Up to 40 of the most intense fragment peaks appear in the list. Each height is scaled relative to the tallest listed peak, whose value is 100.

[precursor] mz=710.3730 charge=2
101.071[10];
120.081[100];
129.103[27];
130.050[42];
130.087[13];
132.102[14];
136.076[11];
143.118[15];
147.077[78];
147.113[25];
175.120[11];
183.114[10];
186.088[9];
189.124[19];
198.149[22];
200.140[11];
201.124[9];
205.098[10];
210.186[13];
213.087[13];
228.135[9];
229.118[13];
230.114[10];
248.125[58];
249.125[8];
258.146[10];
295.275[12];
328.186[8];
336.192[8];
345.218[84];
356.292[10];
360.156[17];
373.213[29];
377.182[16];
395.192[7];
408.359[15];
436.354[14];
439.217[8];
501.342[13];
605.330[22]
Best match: QVLDLEDLVFTQ
Estimated probability: 45%
Competing matches: -
Measured neutral mass: 1418.731 Da
Ion assignments: imm F 120.081 | y1 147.077 | y2 248.125 | y1-17 130.050 | y3-18 377.182 | int LD 229.118 | a2 200.140 | a1 101.071 | y2-18 230.114 | int LD-28 201.124 | b2 228.135 | int FT 249.125 | b4-17 439.217 | int VLD 328.186 | y3 395.192

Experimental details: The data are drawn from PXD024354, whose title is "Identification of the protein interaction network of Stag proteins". Sample from Homo sapiens. Sample conditions: strain: HCT116 RAD21-mAID-mClover OsTIR1; material: chromatin-bound protein immunoprecipitate. enzyme=trypsin. MS used: Q Exactive. Charge deconvolution was applied to those fragments whose charge was readable.